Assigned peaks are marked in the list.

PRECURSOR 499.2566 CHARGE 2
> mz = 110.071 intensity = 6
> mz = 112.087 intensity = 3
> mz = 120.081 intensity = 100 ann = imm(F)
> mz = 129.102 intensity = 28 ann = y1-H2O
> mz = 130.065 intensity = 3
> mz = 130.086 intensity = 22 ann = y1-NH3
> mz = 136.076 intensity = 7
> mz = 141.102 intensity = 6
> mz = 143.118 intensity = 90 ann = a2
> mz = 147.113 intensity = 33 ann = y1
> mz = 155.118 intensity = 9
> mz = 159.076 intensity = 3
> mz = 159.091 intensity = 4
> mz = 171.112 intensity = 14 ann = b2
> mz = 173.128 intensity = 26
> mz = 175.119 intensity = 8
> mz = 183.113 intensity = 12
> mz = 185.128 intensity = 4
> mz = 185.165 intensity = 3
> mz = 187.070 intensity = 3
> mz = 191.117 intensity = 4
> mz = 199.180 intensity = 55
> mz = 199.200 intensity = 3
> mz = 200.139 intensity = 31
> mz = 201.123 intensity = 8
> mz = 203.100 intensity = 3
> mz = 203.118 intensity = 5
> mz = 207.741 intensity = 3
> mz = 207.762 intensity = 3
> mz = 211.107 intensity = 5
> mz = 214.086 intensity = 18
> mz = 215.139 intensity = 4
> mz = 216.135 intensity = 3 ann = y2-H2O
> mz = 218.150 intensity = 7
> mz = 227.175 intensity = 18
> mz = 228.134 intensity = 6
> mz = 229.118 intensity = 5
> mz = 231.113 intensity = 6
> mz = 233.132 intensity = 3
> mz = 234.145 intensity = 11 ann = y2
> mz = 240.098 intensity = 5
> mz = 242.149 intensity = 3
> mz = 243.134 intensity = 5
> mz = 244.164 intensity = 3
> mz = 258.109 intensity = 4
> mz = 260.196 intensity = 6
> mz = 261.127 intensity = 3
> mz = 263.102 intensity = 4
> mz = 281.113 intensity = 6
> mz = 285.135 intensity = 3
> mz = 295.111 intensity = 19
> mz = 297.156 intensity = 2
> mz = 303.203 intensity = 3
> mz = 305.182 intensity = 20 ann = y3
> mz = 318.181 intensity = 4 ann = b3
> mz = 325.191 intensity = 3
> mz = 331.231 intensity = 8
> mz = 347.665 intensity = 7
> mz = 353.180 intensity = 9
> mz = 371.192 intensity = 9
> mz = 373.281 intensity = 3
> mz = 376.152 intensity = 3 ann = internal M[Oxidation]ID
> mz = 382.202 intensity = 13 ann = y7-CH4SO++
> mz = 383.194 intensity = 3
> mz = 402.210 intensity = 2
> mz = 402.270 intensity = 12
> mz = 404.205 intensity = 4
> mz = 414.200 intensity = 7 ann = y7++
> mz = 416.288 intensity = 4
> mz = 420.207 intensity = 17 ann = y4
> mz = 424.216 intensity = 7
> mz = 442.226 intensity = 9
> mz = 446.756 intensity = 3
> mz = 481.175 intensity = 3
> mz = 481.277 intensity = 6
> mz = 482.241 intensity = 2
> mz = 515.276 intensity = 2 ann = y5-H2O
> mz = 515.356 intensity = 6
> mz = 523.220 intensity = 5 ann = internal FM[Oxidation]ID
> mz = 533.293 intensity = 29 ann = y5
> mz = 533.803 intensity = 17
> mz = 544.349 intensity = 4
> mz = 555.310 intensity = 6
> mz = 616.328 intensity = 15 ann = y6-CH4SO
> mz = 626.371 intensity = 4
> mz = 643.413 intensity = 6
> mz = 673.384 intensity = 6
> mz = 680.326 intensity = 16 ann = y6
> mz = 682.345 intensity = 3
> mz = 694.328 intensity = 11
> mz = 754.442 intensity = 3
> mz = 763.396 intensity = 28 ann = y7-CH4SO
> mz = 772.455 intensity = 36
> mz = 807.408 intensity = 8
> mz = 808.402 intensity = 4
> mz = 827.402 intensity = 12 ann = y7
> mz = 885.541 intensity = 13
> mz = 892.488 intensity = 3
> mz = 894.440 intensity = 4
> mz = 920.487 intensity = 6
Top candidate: GIFM[Oxidation]IDASK, probability 99%
Modified residues: oxidation on M4; Matched intensity: 45%; Bond coverage: 7 of 8; Observed mass: 996.499 Da; Stretches of unproven order: G1-I2

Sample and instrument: The proteins had been digested by trypsin. Fragmentation was carried out by HCD, with Q Exactive as the instrument.